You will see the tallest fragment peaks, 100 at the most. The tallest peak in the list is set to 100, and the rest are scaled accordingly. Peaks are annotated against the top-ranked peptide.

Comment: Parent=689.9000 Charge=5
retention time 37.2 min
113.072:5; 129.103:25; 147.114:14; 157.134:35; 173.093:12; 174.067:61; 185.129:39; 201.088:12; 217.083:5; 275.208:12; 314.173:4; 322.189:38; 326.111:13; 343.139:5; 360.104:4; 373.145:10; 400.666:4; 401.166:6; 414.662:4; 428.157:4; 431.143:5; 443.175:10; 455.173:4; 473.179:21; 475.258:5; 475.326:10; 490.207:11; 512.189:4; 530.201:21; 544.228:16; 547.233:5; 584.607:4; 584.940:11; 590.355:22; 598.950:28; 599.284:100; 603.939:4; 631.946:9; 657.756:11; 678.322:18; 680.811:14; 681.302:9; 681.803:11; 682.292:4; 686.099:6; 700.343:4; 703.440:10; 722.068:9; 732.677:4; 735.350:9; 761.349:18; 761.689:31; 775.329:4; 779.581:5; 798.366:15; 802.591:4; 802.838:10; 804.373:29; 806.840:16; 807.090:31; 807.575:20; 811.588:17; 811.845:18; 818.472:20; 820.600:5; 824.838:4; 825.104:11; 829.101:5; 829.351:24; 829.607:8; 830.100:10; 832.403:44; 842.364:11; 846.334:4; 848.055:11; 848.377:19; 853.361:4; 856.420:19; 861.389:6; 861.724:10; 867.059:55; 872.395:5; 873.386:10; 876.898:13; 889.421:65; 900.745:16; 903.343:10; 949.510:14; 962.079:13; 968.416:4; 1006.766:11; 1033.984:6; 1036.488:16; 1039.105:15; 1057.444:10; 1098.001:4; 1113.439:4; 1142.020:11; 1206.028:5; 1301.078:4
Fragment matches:
147.114  y1 +K
275.208  y2 +K
475.326  y4 +TV
590.355  y5 +D
703.440  y6 +I
818.472  y7 +D
949.510  y8 +M
475.258  y8^2
1098.001  y18^2
761.349  y19^3 +S
804.373  y20^3 +E
872.395  y22^3 +GM[Oxidation]
185.129  b2 +LA
314.173  b3 +E
544.228  b5 +DD
129.103  y1-H2O
157.134  a2
761.689  y19^3 iso1
Suggested sequence: LAEDDWTGM[Oxidation]ESEEENKKDDEEMDIDTVKK
Posterior probability: 90%
Modified residues: oxidation on M9
Chemical formula: C141H221N35O61S2
Calculated mass: 3444.4709 Da
Mass error: -2.1 ppm
Precursor neutral mass: 3444.464 Da

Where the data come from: In terms of species, the sample is from Homo sapiens. Digest: trypsin. Fragment ions were generated by HCD.